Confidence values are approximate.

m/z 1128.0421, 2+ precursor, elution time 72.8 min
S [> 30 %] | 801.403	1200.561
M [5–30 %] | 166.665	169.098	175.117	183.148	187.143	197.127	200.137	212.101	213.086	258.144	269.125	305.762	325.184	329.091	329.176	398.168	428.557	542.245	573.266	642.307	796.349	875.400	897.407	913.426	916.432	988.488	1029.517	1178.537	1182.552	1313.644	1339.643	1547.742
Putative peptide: APFPDM[+15.9949]GAIYFLDPNADSVAK (90%)
Mass error: +3.6 ppm
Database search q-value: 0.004
From protein: Uncharacterized protein (PTTT1_LOCUS38925, A0A8J9SSS8)
Protein positions: 40-60
Species: Phaeodactylum tricornutum
Observed mass: 2254.070 Da
Residues whose order the peaks leave open: A1-P2, F3-I9, Y10-F11, P14-K21
Assigned peaks: b2 169.098 | internal SVA 258.144 | internal DPNA 398.168 | y8 801.403 | y17-NH3^2+ 913.426 | b9 916.432 | y10 1029.517 | b12 1339.643

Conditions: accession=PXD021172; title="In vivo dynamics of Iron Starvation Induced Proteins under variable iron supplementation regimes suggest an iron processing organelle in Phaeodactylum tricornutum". This sample is of Phaeodactylum tricornutum origin. The sample: material: cells. Enzymatic digestion was performed using trypsin. Note that the instrument was Q Exactive Plus.